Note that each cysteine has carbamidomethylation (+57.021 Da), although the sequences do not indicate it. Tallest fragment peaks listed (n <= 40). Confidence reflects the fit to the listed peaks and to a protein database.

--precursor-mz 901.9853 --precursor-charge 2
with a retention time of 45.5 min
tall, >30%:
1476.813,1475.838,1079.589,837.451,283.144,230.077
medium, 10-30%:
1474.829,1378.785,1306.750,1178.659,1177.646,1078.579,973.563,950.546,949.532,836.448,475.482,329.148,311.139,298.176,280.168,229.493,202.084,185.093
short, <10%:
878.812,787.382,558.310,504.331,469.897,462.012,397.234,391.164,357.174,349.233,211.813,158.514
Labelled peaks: 836.45 [y7] | 949.53 [y8 +L] | 1078.58 [y9 +E] | 1177.65 [y10 +V] | 1474.83 [y13 +PSL] | 230.08 [b2 +DN] | 329.15 [b3 +V] | 311.14 [b3-H2O] | 202.08 [a2] | 280.17 [int(PSL-H2O)] | 298.18 [int(PSL)] | 391.16 [int(QDF)] | 1178.66 [y10 isotope]
Match: DNVPSLVELSVQDFIK
Confidence: 90%
Molecular formula: C81H131N19O27
Calculated mass: 1801.9462 Da
Mass error: +5.5 ppm
Backbone bonds with an ion: 6 of 15
Residues whose order the peaks leave open: D1-N2, P4-L6, S10-K16

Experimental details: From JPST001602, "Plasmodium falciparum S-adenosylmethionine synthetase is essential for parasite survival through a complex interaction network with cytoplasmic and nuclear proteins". The sample: organism: Plasmodium falciparum; strain: NF54; extract: streptavidin pull-down of biotinylated proteins; method: nanoLC-MS/MS Orbitrap Exploris 480 DDA positive mode. Peptides were produced with trypsin as the protease. Precursors were fragmented using HCD.